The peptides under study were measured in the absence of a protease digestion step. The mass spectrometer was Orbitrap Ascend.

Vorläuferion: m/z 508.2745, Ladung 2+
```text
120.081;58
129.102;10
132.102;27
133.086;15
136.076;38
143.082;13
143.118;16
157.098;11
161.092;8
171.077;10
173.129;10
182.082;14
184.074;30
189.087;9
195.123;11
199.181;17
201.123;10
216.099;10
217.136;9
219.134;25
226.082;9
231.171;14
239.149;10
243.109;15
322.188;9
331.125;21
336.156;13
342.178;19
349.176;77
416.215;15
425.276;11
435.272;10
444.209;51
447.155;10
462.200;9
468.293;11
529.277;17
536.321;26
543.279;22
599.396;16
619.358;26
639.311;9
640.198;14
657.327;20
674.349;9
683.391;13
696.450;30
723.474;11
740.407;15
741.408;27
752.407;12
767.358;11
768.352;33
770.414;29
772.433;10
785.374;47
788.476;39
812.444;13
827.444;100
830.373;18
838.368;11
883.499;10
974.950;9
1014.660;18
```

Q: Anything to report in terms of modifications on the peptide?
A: No modifications to list.

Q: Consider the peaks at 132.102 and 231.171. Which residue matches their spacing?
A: The residue mass of valine (V) is 99.068, which matches the gap of 99.069.

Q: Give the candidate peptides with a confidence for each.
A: SQDIVNQVL (0.99)

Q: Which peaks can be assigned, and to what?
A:
m/z 444.209: b4
m/z 785.374: b7
m/z 768.352: b7-NH3
m/z 132.102: y1
m/z 543.279: b5
m/z 331.125: b3
m/z 657.327: b6
m/z 342.178: int(VNQ)
m/z 416.215: a4
m/z 231.171: y2
m/z 216.099: b2
m/z 639.311: b6-H2O

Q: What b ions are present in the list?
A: b2, b3, b4, b5, b6 and b7.

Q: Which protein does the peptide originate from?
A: Charged multivesicular body protein 2b (CHMP2B, Q9UQN3), residues 159 to 167.